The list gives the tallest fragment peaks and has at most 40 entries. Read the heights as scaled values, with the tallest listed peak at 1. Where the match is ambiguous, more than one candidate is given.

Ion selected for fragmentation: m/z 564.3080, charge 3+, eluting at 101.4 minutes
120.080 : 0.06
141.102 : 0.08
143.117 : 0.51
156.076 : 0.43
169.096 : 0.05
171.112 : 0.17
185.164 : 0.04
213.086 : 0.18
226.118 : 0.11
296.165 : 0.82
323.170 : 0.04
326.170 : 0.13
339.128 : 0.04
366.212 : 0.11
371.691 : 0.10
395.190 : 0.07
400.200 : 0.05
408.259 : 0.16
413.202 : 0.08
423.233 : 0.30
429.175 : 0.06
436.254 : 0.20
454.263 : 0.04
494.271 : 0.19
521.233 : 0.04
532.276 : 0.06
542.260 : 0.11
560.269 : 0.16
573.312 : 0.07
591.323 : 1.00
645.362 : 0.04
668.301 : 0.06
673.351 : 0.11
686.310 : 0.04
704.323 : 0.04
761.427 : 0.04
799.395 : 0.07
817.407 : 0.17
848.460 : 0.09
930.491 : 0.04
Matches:
- AVPDLSFISGIPAGPLH (confidence 0.99)
Mods: none
Theoretical neutral mass: 1689.9090 Da
Precursor error: -4.0 ppm
Share of listed intensity explained: 80%
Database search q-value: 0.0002
Species: Nitrososphaera viennensis
Measured neutral mass: 1689.902 Da
Residues whose order the peaks leave open: A1-V2, P3-I8, G10-I11, P15-L16
Peak annotations: 120.080: immonium F, 141.102: int(PA-CO), 143.117: a2, 156.076: y1, 169.096: int(PA), 171.112: b2, 213.086: int(PD), 226.118: int(PAG), 296.165: y6²⁺, 323.170: int(PAGP), 326.170: int(PDL), 366.212: y3, 413.202: int(PDLS), 423.233: y4, 436.254: int(PAGPL), 494.271: y5, 560.269: int(PDLSF), 591.323: y6, 673.351: int(PDLSFI), 761.427: y8, 848.460: y9, 930.491: b9

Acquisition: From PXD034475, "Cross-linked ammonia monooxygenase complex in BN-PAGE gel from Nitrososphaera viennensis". Sample species: Nitrososphaera viennensis EN76. Experimental condition: strain: EN76; material: membrane protein complex (ammonia monooxygenase band); treatment: DSSO cross-linking; medium: freshwater medium with ammonium chloride and pyruvate, continuous culture; extract: DDM membrane extract, BN-PAGE band 7. Proteins were subjected to digestion with trypsin. Instrument: Q Exactive HF, HCD.